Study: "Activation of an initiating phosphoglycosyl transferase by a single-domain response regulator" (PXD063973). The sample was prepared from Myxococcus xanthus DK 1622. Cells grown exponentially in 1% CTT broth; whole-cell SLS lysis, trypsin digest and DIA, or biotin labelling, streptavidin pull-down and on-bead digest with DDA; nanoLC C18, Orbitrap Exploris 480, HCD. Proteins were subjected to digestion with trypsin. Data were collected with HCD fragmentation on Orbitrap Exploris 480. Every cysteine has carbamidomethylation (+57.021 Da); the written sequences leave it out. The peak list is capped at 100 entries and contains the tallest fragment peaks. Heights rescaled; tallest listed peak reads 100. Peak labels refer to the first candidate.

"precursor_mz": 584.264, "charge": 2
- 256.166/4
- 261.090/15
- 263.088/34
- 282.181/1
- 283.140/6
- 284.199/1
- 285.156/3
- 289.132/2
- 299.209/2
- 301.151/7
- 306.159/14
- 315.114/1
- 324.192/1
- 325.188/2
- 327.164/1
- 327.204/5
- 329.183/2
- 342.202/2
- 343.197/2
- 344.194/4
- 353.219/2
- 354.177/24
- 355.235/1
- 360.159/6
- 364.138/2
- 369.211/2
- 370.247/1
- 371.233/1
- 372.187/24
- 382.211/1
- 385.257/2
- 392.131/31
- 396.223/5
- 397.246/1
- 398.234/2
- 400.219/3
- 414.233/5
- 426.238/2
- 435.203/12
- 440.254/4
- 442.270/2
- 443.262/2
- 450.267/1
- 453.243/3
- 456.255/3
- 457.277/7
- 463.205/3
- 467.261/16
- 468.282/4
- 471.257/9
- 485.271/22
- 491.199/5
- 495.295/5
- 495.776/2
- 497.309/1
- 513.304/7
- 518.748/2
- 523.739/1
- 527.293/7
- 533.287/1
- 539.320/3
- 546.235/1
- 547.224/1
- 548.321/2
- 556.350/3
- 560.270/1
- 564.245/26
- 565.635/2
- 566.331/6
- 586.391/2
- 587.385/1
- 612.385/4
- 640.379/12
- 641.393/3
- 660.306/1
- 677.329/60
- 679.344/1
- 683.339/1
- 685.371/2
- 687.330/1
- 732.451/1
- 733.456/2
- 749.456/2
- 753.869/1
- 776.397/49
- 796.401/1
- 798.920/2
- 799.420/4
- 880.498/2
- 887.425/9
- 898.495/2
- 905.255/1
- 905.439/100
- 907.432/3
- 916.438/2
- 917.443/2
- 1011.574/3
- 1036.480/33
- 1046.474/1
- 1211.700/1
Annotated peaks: 306.159 (y2 +MR), 435.203 (y3 +E), 564.245 (y4 +E), 677.329 (y5 +L), 776.397 (y6 +V), 905.439 (y7 +E), 1036.480 (y8 +M), 518.748 (y8^2), 263.088 (b2 +MM), 392.131 (b3 +E), 491.199 (b4 +V), 289.132 (y2-17), 546.235 (y4-18), 547.224 (y4-17), 660.306 (y5-17), 887.425 (y7-18), 364.138 (a3), 463.205 (a4), 261.090 (int ME), 324.192 (int EVL-18), 342.202 (int EVL), 360.159 (int MEV)
Possible identities:
  MMEVLEEMR (prob. 99%)
Modified residues: none; Chemical formula: C47H82N12O16S3; Calculated monoisotopic mass: 1166.5134 Da; Share of listed intensity explained: 58%; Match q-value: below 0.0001; Neutral mass: 1166.513 Da